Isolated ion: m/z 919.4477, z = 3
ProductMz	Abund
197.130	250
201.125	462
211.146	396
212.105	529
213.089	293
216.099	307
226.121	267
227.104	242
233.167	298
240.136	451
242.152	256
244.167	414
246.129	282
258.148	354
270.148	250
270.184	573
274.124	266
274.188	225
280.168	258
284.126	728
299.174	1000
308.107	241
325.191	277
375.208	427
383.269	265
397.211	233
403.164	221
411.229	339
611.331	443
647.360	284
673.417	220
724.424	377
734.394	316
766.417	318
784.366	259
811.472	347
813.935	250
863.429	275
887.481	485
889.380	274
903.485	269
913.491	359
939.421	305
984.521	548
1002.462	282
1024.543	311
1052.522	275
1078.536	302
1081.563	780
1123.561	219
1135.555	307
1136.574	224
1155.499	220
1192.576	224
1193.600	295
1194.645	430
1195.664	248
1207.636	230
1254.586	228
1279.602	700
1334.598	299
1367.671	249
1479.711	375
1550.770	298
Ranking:
1. NALFC[+57.0215]LETAWASISNSQESHVYTK (prob. 90%)
Elemental formula: C121H182N32O40S
Intensity explained: 20%
Backbone bonds with an ion: 10 of 23
Measured neutral mass: 2755.321 Da
Order taken from the database: N1-L3, F4-W10, S12-I13, S16-Q17, H20-V21, Y22-K24
Fragment annotation:
ion	m/z
y3 +YTK	411.23
y5 +HV	647.36
y6 +S	734.39
y7 +E	863.43
y9 +SQ	1078.54
y10 +N	1192.58
y11 +S	1279.60
y13 +SI	1479.71
y14 +A	1550.77
b3 +NAL	299.17
b9-H2O	1002.46

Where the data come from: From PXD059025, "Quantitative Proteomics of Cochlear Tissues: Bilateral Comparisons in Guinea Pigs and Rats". Species in the dataset: Rattus norvegicus and Cavia porcellus. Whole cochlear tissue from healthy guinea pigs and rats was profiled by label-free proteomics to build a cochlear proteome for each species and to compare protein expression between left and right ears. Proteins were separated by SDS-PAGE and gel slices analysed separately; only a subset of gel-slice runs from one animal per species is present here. Sample conditions: run type: fraction series; material: cochlea (whole tissue); health: healthy; extract: SDS-PAGE in-gel trypsin digest; fraction: gel slice 4. Proteolysis: trypsin. Acquisition: HCD on Q Exactive.